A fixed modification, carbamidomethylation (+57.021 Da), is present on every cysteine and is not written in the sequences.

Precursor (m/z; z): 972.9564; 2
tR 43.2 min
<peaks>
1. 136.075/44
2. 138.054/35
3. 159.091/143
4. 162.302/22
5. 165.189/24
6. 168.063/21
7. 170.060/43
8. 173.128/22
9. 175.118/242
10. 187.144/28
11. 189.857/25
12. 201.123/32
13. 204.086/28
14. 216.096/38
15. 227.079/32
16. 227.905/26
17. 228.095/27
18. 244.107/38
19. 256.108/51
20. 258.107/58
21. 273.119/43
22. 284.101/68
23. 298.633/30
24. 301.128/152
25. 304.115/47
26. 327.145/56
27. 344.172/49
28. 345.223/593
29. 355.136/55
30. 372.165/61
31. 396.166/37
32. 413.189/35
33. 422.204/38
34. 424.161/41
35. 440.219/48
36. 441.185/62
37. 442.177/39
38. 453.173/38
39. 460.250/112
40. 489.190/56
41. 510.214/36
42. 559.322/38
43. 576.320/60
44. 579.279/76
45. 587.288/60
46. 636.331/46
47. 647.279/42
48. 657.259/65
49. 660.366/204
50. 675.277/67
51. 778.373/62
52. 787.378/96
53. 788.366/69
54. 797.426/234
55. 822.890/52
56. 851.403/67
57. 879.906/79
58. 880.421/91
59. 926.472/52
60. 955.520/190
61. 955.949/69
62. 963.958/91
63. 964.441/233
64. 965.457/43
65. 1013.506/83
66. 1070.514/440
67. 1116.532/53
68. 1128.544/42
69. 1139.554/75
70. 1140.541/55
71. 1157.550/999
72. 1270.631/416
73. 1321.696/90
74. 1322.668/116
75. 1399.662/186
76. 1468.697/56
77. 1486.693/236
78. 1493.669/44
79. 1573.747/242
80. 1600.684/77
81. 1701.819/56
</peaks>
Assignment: WGGASSEISGSEHTVDGIR [near certain]
Modifications: none
Precursor mass error: +0.5 ppm
Share of listed intensity explained: 76%
Protein: Carbonic anhydrase 6 (CA6, P23280)
Assignments: y1 (175.118), y3 (345.223), y4 (460.250), y5 (559.322), y6 (660.366), y7 (797.426), y8 (926.472), y9 (1013.506), y10 (1070.514), y11 (1157.550), y11^2+ (579.279), y12 (1270.631), y13 (1399.662), y14 (1486.693), y15 (1573.747), y15^2+ (787.378), y16^2+ (822.890), y17 (1701.819), y17^2+ (851.403), y18^2+ (879.906), b2 (244.107), b3 (301.128), b4 (372.165), b7 (675.277), b8 (788.366), b16 (1600.684), y11-18 (1139.554), y11-17 (1140.541), y14-18 (1468.697), y15-18^2+ (778.373), b5-18 (441.185), b7-18 (657.259), a4 (344.172), a7 (647.279), precursor-18^2+ (963.958), precursor-17^2+ (964.441), int(IS-28) (173.128), int(IS) (201.123), int(GAS) (216.096), int(GGAS) (273.119), int(SSE) (304.115), imm(W) (159.091)

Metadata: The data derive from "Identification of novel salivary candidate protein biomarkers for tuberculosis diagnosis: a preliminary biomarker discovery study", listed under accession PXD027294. The sample is from Homo sapiens. Experimental condition: material: saliva. The peptides come from proteins digested with trypsin. Recorded with HCD fragmentation (instrument: Q Exactive).